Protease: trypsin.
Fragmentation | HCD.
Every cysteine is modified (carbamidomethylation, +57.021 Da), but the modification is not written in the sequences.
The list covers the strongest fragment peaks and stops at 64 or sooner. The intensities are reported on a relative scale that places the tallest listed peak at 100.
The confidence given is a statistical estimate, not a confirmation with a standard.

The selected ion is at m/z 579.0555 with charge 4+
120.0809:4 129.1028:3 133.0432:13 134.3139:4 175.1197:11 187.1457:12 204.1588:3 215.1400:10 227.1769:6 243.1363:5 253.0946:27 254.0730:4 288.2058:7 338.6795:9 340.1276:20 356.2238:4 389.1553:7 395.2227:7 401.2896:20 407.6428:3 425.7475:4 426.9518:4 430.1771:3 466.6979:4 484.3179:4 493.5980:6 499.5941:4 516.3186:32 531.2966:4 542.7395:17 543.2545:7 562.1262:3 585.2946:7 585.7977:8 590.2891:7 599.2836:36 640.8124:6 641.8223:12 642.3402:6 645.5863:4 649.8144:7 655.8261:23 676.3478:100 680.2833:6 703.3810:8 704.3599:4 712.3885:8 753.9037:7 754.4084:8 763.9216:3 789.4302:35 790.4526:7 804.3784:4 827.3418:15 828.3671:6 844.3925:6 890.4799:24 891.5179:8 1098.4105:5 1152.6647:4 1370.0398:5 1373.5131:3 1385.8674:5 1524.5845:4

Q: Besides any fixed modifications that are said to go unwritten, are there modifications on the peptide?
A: No, none to report.

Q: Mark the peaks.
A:
120.0809  imm F
133.0432  imm C(cam)
175.1197  y_1
187.1457  internal LT-CO
215.1400  internal LT
227.1769  internal LI
243.1363  internal EL
253.0946  b_2
288.2058  y_2
338.6795  y_5^2+
340.1276  b_3
395.2227  y_6^2+
401.2896  y_3
484.3179  internal KELI
516.3186  y_4
542.7395  b_9^2+
599.2836  b_10^2+
655.8261  b_11^2+
676.3478  y_5
789.4302  y_6
827.3418  b_7
890.4799  y_7

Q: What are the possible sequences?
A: DHSPDQFKELILTLCDLIR
Confidence: 0.99

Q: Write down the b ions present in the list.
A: b2, b3, b7, b9, b10 and b11.